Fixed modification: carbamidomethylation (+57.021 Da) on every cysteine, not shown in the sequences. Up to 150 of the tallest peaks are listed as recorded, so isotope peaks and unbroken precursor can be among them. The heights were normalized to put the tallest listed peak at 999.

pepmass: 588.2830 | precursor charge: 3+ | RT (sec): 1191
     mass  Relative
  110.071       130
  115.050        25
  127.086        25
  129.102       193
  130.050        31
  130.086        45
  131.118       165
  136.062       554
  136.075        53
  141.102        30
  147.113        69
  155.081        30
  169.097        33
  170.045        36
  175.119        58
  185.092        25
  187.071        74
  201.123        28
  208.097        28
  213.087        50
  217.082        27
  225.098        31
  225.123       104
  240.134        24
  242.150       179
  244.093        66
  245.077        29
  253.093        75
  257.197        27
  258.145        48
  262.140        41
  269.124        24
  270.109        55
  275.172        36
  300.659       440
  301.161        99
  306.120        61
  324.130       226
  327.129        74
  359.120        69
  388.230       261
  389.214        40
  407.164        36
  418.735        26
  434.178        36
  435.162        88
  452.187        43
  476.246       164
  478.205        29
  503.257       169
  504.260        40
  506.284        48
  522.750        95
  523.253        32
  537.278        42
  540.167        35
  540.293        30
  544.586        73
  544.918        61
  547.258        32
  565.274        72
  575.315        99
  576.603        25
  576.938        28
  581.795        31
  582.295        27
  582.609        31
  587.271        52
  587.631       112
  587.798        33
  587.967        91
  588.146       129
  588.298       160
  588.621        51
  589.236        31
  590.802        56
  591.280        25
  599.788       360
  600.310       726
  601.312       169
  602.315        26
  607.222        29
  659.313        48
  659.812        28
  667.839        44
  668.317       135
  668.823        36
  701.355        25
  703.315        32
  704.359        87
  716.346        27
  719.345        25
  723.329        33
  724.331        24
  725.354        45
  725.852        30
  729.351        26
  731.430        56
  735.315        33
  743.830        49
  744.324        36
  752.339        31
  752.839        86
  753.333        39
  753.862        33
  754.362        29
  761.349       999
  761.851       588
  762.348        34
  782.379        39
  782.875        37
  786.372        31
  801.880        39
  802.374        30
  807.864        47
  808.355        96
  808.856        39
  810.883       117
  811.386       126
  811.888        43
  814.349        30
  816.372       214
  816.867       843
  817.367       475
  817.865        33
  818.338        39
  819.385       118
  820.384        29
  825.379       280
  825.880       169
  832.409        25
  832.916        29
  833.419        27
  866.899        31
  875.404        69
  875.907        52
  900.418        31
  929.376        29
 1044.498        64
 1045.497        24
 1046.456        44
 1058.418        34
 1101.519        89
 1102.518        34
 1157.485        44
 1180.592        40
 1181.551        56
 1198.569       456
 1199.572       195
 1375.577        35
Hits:
#1 IQGEHPGPQDEVSNQK: 0.99
Mods: none; Elemental formula: C73H115N23O28; Error: -0.6 ppm; Explained intensity: 54%; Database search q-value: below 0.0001; Source protein: Gasdermin-E (Gsdme, Q9Z2D3); Residues: 369-384; Protein's organism: Mus musculus; Neutral mass: 1761.827 Da; Order not shown by the fragments: G3-E4, P8-Q9
Peak labels: 110.071 imm. H; 127.086 internal PG-CO; 129.102 y_1-H2O; 130.086 y_1-NH3; 147.113 y_1; 155.081 internal PG; 187.071 internal GE; 217.082 internal DE-CO; 225.123 b_2-NH3; 242.150 b_2; 244.093 internal QD; 245.077 internal DE; 258.145 y_2-NH3; 275.172 y_2; 306.120 internal GEH-H2O; 324.130 internal GEH; 389.214 y_3; 452.187 internal QGEH; 476.246 y_4; 522.750 y_9^2; 523.253 y_9^2 M+1; 537.278 a_5; 547.258 b_5-H2O; 565.274 b_5; 575.315 y_5; 582.609 precursor-NH3^3; 591.280 y_11-NH3^2; 599.788 y_11^2; 659.313 y_12-H2O^2; 659.812 y_12-H2O^2 M+1; 668.317 y_12^2; 668.823 y_12^2 M+1; 704.359 y_6; 719.345 b_7; 752.339 y_14-H2O^2; 752.839 y_14-NH3^2; 761.349 y_14^2; 761.851 y_14^2 M+1; 762.348 y_14^2 M+2; 816.372 y_15-H2O^2; 816.867 y_15-NH3^2; 817.367 y_15-NH3^2 M+1; 817.865 y_15-NH3^2 M+2; 819.385 y_7; 820.384 y_7 M+1; 825.379 y_15^2; 825.880 y_15^2 M+1; 1044.498 y_9; 1045.497 y_9 M+1; 1101.519 y_10; 1102.518 y_10 M+1; 1181.551 y_11-NH3; 1198.569 y_11; 1199.572 y_11 M+1
Looks chimeric with: KKPAPDAQAESGPGDGGGEPDGGVR (4+), giving 175.119 y_1; 257.197 b_2; 388.230 y_4; 503.257 y_5; 600.310 y_6; 729.351 y_7; 786.372 y_8; 900.418 y_10; 1180.592 b_12

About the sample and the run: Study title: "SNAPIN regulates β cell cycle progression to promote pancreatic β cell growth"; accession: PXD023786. The material is from Mus musculus. The sample: strain: Min6; material: pancreatic beta cell line cells; treatment: anti-Flag pull-down; extract: Flag immunoprecipitation eluate. The digesting enzyme was trypsin. Instrument: Orbitrap Fusion Lumos, HCD.